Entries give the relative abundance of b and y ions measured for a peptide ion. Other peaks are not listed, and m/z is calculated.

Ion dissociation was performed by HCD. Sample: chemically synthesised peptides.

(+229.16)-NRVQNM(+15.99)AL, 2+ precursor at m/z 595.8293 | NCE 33
132.102	10	y1
203.139	19	y2
344.213	8	b1
350.174	8	y3
364.224	13	b4^2
421.246	20	b5^2
464.217	7	y4
494.763	63	b6^2
500.314	14	b2
530.282	100	b7^2
599.383	8	b3
727.441	13	b4
841.484	9	b5
847.445	6	y7

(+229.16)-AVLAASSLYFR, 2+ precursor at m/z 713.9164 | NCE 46
175.119	61	y1
301.207	100	b1
322.187	13	y2
400.276	69	b2
485.251	9	y3
513.360	63	b3
584.397	67	b4
598.335	6	y4
655.434	38	b5
685.367	4	y5
742.466	23	b6
772.399	5	y6
829.498	12	b7
843.436	6	y7
942.582	1	b8
1027.557	9	y9
1126.625	5	y10

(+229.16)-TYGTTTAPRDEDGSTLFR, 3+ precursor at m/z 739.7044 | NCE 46
175.119	100	y1
322.187	17	y2
331.218	47	b1
435.271	10	y3
494.281	25	b2
536.319	6	y4
551.303	43	b3
623.351	6	y5
646.815	3	y11^2
647.335	8	b10^2
652.350	30	b4
680.373	74	y6
711.857	3	b11^2
753.398	22	b5
769.370	16	b12^2
795.400	10	y7
797.881	3	b13^2
841.397	4	b14^2
854.446	13	b6
924.442	17	y8
925.483	13	b7
1039.469	10	y9

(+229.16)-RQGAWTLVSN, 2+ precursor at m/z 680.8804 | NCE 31
133.061	11	y1
220.093	23	y2
319.161	3	y3
386.271	3	b1
414.738	6	b5^2
465.261	36	b6^2
514.330	2	b2
521.803	100	b7^2
571.338	89	b8^2
614.854	43	b9^2
642.388	4	b4
828.468	8	b5
929.515	16	b6
1042.599	32	b7
1141.668	20	b8
1228.700	4	b9

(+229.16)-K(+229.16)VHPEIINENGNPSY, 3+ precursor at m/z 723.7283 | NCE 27
182.081	3	y1
269.113	11	y2
366.166	87	y3
412.281	8	b3^2
480.209	2	y4
525.329	9	b5^2
581.871	16	b6^2
587.428	1	b1
638.413	21	b7^2
686.497	2	b2
695.435	14	b8^2
759.956	17	b9^2
816.977	13	b10^2
823.555	9	b3
845.488	19	b11^2
902.510	100	b12^2
1275.819	1	b7

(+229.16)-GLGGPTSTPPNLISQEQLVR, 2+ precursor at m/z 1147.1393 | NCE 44
175.119	51	y1
274.187	8	y2
287.192	100	b1
387.271	9	y3
400.276	53	b2
457.297	61	b3
514.319	70	b4
515.330	34	y4
611.371	7	b5
644.373	9	y5
712.419	32	b6
772.431	11	y6
799.451	36	b7
859.463	19	y7
900.499	30	b8
972.547	11	y8
1085.631	7	y9
1199.674	6	y10
1208.647	4	b11
1296.727	13	y11
1321.731	2	b12
1393.780	37	y12
1494.828	2	y13
1581.859	3	y14
1894.003	2	y18

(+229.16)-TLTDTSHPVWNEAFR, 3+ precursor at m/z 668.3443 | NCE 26
175.119	9	y1
322.187	2	y2
331.218	2	b1
393.224	10	y3
444.302	2	b2
493.261	93	b7^2
509.759	89	y8^2
522.267	4	y4
541.788	8	b8^2
545.350	2	b3
578.288	20	y9^2
591.322	29	b9^2
621.804	3	y10^2
636.310	13	y5
660.377	39	b4
672.328	37	y11^2
684.361	7	b10^2
741.383	3	b11^2
761.424	9	b5
805.904	8	b12^2
822.389	35	y6
836.908	1	y14^2
841.423	7	b13^2
848.456	59	b6
914.957	3	b14^2
921.458	12	y7
985.515	25	b7
1018.510	100	y8
1155.569	1	y9